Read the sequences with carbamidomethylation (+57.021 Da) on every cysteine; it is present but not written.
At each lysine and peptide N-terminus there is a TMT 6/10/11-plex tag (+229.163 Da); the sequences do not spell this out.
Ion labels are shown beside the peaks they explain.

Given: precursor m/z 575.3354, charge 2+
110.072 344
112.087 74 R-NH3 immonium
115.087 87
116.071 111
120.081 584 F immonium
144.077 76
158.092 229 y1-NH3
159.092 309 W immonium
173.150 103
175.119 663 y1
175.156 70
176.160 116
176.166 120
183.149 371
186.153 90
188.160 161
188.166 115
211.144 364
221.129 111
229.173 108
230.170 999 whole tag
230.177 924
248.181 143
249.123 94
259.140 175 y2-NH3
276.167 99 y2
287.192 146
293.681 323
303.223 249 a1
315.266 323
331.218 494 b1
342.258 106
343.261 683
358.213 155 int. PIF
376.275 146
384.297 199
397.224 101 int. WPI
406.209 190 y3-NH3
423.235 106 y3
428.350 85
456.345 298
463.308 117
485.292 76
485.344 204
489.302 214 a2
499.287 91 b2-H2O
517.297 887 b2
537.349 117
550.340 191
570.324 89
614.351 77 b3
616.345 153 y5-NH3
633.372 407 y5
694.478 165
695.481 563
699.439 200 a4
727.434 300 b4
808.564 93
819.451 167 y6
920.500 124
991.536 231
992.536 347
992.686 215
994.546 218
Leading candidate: TWPIFTR (confidence 99%)
Precursor mass error: +1.5 ppm; Matched intensity: 45%; Cleavages seen: 6 of 6; Stretches of unproven order: none

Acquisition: Sample origin: Homo sapiens. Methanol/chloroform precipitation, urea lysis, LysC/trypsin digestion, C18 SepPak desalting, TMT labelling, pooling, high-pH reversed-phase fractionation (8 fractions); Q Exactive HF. Sample conditions: run type: fraction series; material: cells; fraction: 8. The digest was prepared with trypsin. Instrument used: Q Exactive HF. Fragmentation used: HCD.